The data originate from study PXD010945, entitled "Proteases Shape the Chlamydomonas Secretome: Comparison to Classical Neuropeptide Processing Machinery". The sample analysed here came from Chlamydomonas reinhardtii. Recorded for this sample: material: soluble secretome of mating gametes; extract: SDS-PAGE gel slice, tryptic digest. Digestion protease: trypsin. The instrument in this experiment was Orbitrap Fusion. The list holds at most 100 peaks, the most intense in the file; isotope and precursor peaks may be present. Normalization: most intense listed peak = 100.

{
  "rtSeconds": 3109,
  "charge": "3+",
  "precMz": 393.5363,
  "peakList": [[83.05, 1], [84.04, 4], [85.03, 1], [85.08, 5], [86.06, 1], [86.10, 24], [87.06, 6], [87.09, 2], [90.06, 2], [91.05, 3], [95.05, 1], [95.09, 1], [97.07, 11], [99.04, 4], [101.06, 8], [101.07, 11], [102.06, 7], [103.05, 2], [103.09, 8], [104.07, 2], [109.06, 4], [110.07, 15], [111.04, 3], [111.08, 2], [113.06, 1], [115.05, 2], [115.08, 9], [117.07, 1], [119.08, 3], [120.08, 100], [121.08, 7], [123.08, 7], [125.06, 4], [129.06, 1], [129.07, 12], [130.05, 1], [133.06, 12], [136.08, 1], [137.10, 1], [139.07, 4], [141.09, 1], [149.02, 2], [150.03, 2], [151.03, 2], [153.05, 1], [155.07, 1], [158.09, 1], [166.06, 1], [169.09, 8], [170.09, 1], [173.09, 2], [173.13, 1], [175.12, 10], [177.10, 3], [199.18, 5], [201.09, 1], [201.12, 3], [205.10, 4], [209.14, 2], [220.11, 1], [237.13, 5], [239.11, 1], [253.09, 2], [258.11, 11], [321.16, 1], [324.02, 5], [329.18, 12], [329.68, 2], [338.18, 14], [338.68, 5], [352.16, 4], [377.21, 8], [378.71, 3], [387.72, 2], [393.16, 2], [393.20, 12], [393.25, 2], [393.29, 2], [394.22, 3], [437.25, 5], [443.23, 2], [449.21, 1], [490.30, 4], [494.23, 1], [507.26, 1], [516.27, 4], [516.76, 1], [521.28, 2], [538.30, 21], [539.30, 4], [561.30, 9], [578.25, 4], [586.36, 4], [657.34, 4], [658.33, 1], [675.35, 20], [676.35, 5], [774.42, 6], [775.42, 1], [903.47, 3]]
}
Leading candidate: FGAEVHTVYR (99%)
Mods: none
Formula: C54H79N15O15
Theoretical neutral mass: 1177.5880 Da
Error: -0.8 ppm
Bonds covered: 9 of 9
Neutral mass: 1177.587 Da
Order not shown by the fragments: none
Fragment annotation:
175.12: y_1
338.18: y_2
437.25: y_3
538.30: y_4
675.35: y_5
774.42: y_6
387.72: y_6++
903.47: y_7
516.27: y_9++
205.10: b_2
321.16: b_6++
158.09: y_1-NH3
521.28: y_4-NH3
657.34: y_5-H2O
658.33: y_5-NH3
329.18: y_5-H2O++
378.71: y_6-H2O++
443.23: y_7-H2O++
507.26: y_9-H2O++
177.10: a_2
101.07: int. GA-CO
129.07: int. GA
173.09: int. AE-CO
173.13: int. TV-CO
201.09: int. AE
201.12: int. TV
209.14: int. VH-CO
237.13: int. VH
239.11: int. HT
258.11: int. GAE
84.04: imm E-H2O
102.06: imm E
110.07: imm H
120.08: imm F
136.08: imm Y
121.08: imm F isotope
329.68: y_5-H2O++ isotope
516.76: y_9++ isotope
539.30: y_4 isotope
676.35: y_5 isotope